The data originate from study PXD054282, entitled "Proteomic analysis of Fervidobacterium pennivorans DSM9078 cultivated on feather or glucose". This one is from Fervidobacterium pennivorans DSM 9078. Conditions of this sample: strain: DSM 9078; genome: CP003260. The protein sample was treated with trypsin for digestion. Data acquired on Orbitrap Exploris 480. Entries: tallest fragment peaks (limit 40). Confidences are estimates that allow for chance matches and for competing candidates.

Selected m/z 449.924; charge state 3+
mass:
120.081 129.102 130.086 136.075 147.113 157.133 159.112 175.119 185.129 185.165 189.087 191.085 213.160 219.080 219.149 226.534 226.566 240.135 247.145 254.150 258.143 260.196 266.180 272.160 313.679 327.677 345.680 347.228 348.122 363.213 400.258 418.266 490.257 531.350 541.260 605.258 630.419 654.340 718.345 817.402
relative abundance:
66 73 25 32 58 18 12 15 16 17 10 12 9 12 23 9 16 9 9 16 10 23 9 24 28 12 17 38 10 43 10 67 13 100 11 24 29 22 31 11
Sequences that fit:
- M[+15.9949]AEKELVLASLK (confidence 99%)
PTMs: oxidation on M1
Theoretical neutral mass: 1346.7479 Da
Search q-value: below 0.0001
From protein: Anti-sigma factor antagonist (Ferpe_1887, H9UEJ3)
Position in protein: 73-84
Organism: Fervidobacterium pennivorans
Measured neutral mass: 1346.750 Da
Stretches of unproven order: M1-A2, K4-E5
Peaks accounted for:
y(1)-H2O: 129.102
y(1)-NH3: 130.086
y(1): 147.113
internal-LA-CO: 157.133
internal-LA: 185.129
internal-LV-CO: 185.165
a(2): 191.085
internal-LV: 213.160
b(2): 219.080
internal-EK-H2O: 240.135
internal-LAS-H2O: 254.150
internal-EK: 258.143
y(2): 260.196
y(5)^2: 266.180
internal-LAS: 272.160
y(3): 347.228
b(3): 348.122
y(4)-H2O: 400.258
y(4): 418.266
y(5): 531.350
b(5)-CH4SO: 541.260
b(5): 605.258
y(6): 630.419
b(6): 718.345